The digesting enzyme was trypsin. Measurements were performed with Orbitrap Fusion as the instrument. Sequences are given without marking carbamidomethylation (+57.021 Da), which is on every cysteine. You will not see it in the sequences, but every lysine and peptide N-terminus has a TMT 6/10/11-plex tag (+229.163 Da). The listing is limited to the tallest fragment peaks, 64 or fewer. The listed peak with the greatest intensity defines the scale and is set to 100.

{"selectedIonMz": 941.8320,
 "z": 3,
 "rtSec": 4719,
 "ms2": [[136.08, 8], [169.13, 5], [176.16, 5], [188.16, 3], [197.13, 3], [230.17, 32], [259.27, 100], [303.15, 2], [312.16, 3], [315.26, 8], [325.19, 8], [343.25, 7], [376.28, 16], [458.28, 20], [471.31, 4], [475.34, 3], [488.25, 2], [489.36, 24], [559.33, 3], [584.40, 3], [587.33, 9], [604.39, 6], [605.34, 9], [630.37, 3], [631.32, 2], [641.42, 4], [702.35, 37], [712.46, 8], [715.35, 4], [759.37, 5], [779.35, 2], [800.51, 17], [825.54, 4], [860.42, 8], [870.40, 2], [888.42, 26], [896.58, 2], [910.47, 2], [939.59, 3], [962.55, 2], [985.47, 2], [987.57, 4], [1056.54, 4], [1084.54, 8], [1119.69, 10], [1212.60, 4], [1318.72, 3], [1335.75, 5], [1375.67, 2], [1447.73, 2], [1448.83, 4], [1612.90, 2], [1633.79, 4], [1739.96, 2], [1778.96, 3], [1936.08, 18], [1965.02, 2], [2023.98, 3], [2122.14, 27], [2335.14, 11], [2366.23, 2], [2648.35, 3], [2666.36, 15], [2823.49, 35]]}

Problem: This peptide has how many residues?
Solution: The peptide is 20 residues long.

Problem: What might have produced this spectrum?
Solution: LDEN[+0.9840]GEPVQYISEYRPVDIK, 0.99

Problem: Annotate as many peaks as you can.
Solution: 136.08 [immonium Y]; 169.13 [internal-PV-CO]; 197.13 [internal-PV]; 230.17 [cleaved tag]; 312.16 [internal-PVD]; 315.26 [a1]; 325.19 [internal-PVQ]; 343.25 [b1]; 376.28 [y1]; 458.28 [b2]; 488.25 [internal-PVQY]; 489.36 [y2]; 559.33 [a3]; 587.33 [b3]; 604.39 [y3]; 702.35 [b4]; 759.37 [b5]; 800.51 [y5]; 860.42 [a6]; 870.40 [b6-H2O]; 888.42 [b6]; 939.59 [y6-NH3]; 985.47 [b7]; 1056.54 [a8]; 1084.54 [b8]; 1212.60 [b9]; 1318.72 [y9-NH3]; 1335.75 [y9]; 1375.67 [b10]; 1448.83 [y10]; 1739.96 [y12]; 1936.08 [y14]; 2023.98 [b15]; 2122.14 [y16]; 2335.14 [b18]; 2366.23 [y18]; 2823.49 [precursor]

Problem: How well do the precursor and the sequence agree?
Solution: The theoretical m/z is 941.8321, which gives an error of -0.1 ppm.

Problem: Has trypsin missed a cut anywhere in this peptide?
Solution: None were missed.